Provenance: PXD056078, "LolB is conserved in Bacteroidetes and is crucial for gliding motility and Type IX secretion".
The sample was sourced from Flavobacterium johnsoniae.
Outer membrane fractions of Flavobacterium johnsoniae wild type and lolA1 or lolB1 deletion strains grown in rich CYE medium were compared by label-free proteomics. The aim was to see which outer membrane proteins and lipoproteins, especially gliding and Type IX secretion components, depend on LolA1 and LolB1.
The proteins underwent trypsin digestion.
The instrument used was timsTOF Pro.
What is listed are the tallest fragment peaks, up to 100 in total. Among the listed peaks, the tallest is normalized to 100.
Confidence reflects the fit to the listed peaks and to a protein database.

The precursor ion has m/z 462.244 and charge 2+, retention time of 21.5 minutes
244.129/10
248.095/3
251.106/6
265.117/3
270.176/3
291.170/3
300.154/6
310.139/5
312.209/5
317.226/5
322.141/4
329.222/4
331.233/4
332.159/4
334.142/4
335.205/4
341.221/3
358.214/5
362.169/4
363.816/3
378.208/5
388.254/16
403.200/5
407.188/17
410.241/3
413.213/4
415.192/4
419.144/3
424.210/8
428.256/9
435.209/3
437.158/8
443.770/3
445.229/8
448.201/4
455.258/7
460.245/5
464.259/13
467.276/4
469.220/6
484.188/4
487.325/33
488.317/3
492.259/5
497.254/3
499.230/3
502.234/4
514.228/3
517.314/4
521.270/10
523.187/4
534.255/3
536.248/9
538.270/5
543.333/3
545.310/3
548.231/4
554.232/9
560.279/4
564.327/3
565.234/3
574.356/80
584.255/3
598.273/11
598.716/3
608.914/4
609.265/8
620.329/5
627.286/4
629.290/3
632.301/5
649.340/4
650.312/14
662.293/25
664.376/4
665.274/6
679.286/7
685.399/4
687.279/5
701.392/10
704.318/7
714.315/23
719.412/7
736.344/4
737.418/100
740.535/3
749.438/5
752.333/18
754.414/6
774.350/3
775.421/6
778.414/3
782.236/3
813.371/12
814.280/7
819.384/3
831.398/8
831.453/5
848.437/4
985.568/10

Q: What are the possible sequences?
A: GEYSVGLAK, firm

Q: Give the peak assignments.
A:
int. SVG	244.129
a3	322.141
y3	331.233
y4	388.254
y5	487.325
y6	574.356
y7-H2O	719.412
y7	737.418

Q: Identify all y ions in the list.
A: y3, y4, y5, y6 and y7.

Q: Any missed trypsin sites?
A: Missed cleavages: none.

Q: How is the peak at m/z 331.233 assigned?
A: m/z 331.233, ion y3, the last 3 residues (LAK), charge 1+.